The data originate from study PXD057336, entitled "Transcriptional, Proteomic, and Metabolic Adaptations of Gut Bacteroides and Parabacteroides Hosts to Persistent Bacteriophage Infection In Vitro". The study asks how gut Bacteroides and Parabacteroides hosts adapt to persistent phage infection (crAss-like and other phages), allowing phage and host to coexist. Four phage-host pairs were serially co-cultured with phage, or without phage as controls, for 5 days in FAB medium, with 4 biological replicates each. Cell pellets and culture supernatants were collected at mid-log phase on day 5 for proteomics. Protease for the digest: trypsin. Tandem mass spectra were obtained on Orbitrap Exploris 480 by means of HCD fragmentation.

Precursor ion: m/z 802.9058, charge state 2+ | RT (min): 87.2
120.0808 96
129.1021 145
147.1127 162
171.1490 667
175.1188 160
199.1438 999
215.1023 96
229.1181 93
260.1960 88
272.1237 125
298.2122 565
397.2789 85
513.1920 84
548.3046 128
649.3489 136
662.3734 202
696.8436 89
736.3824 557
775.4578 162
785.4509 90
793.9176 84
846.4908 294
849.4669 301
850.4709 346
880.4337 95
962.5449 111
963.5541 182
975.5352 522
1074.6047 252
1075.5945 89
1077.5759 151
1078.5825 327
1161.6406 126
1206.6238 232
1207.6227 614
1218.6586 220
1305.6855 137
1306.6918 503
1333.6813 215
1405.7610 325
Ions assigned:
147.1127,y1
260.1960,y2
662.3734,y6
775.4578,y7
846.4908,y8
975.5352,y9
1074.6047,y10
1161.6406,y11
1218.6586,y12
1333.6813,y13
272.1237,b3
129.1021,y1-H2O
513.1920,b6-H2O
Sequences that fit:
1) GDVDGSVEALSDSLIK (prob. 0.99)
Modified residues: none
Precursor error: +1.8 ppm
Explained intensity: 26%
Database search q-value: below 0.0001
Neutral mass: 1603.797 Da
Another precursor seems to contribute: VVVVEDLISTGGSSLK (2+, m/z 801.95): b2 199.1438, b3 298.2122, b4 397.2789, y6 548.3046, y7 649.3489, y8 736.3824, y9 849.4669, y10 962.5449, y11 1077.5759, y12 1206.6238, y13 1305.6855